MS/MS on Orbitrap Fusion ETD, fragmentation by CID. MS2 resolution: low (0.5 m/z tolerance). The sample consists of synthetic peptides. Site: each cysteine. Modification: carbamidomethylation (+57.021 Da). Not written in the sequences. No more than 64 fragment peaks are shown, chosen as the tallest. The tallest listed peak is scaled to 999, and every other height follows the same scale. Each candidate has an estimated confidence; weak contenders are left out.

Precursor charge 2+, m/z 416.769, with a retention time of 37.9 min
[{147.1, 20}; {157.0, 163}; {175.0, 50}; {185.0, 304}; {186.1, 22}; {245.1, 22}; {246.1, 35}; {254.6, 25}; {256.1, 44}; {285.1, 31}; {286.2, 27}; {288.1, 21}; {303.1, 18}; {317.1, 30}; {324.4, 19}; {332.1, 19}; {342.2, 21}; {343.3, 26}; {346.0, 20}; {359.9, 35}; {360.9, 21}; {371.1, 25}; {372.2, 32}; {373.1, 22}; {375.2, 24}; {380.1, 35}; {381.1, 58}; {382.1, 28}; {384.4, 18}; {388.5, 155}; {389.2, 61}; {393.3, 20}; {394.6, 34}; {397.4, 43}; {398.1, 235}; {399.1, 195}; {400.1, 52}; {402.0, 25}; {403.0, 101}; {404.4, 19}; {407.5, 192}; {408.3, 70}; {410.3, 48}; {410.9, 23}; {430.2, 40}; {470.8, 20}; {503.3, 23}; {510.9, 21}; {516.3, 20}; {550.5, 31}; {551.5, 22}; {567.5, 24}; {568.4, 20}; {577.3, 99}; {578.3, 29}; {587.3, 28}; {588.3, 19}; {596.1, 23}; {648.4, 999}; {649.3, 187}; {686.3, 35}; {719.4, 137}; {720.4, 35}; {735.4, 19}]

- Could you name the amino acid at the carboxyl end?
  Residue: lysine (K).

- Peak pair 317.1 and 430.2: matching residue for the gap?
  The two peaks differ by 113.1; this matches leucine or isoleucine (L/I), residue mass 113.1.

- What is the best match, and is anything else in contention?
  LAAFLAVK
Probability: 99%
Other candidates: none close

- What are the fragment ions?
  157.0 [a2] | 185.0 [b2] | 246.1 [y2] | 256.1 [b3] | 317.1 [y3] | 407.5 [prec-18(2+)] | 430.2 [y4] | 516.3 [b5] | 577.3 [y5] | 578.3 [y5 iso1] | 587.3 [b6] | 648.4 [y6] | 649.3 [y6 iso1] | 686.3 [b7] | 719.4 [y7] | 720.4 [y7 iso1]

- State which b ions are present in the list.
  b2, b3, b5, b6 and b7.